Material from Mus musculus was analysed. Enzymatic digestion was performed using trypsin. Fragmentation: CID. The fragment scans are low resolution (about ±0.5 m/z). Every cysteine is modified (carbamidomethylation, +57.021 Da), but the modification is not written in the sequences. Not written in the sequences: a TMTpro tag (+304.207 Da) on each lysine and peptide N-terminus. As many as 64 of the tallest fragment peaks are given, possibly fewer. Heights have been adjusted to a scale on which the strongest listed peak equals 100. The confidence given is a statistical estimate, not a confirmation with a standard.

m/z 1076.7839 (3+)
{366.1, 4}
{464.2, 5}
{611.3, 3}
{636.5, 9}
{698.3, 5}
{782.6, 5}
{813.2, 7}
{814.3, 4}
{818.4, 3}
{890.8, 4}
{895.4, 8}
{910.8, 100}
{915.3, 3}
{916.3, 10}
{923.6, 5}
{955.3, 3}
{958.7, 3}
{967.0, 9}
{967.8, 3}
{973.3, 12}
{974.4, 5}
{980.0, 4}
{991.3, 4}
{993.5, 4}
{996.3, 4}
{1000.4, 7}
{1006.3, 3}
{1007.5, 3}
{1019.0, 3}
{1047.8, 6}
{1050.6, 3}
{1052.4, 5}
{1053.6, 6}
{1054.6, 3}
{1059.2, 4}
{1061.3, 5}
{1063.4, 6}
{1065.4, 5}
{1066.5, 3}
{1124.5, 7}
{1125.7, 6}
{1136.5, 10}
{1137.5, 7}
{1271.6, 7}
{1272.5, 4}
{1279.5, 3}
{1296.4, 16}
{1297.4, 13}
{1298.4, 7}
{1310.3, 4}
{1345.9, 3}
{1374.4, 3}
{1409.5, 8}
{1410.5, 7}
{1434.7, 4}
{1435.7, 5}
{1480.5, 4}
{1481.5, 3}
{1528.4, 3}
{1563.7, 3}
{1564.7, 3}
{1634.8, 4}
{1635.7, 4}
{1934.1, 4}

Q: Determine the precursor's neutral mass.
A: Taking the proton mass 1.00728 off the m/z and then multiplying by 3 gives 3227.330 Da.

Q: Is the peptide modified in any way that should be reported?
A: Modifications to report: none.

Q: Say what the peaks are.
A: 464.2 y3, 611.3 y4, 636.5 b8^2, 698.3 y5, 813.2 y6, 814.3 y6 13C, 895.4 b5, 910.8 b13^2, 955.3 y7-18, 967.0 b14^2, 973.3 y7, 974.4 y7 13C, 1124.5 b7, 1125.7 b7 13C, 1136.5 y8, 1137.5 y8 13C, 1271.6 b8, 1272.5 b8 13C, 1296.4 y9, 1297.4 y9 13C, 1409.5 y10, 1410.5 y10 13C, 1434.7 b9, 1480.5 y11, 1481.5 y11 13C, 1563.7 b10, 1564.7 b10 13C, 1634.8 b11, 1635.7 b11 13C

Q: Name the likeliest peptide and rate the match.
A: DDTCVTQFYEANALCYCDSFCER
Posterior probability: 0.99